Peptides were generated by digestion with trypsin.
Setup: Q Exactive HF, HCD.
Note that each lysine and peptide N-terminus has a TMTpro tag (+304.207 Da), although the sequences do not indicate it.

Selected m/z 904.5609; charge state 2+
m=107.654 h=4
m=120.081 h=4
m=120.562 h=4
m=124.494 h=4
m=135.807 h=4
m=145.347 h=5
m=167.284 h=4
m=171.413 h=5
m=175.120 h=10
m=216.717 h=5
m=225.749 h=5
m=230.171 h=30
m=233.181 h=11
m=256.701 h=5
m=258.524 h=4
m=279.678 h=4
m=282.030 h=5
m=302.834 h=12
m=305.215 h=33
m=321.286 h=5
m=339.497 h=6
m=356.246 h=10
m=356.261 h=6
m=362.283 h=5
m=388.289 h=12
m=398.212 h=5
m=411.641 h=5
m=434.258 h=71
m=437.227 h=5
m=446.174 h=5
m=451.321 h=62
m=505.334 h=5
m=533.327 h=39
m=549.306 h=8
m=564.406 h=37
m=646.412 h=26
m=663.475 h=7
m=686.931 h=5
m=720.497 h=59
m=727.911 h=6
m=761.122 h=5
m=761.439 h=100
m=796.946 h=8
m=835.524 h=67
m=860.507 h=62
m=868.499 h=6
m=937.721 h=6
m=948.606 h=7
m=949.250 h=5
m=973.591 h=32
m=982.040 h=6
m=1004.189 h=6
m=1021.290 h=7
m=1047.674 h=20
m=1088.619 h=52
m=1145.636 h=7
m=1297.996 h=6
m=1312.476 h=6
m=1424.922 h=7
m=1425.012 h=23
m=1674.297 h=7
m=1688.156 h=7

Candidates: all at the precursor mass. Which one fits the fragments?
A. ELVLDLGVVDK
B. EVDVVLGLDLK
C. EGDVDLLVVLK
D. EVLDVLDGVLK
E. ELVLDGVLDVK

Answer: D

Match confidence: 99%
Annotation: 451.321 is y(1) +K, 564.406 is y(2) +L, 663.475 is y(3) +V, 720.497 is y(4) +G, 835.524 is y(5) +D, 948.606 is y(6) +L, 1047.674 is y(7) +V, 434.258 is b(1) +E, 533.327 is b(2) +V, 646.412 is b(3) +L, 761.439 is b(4) +D, 860.507 is b(5) +V, 973.591 is b(6) +L, 1088.619 is b(7) +D, 1145.636 is b(8) +G, 505.334 is a(2), 305.215 is cleaved tag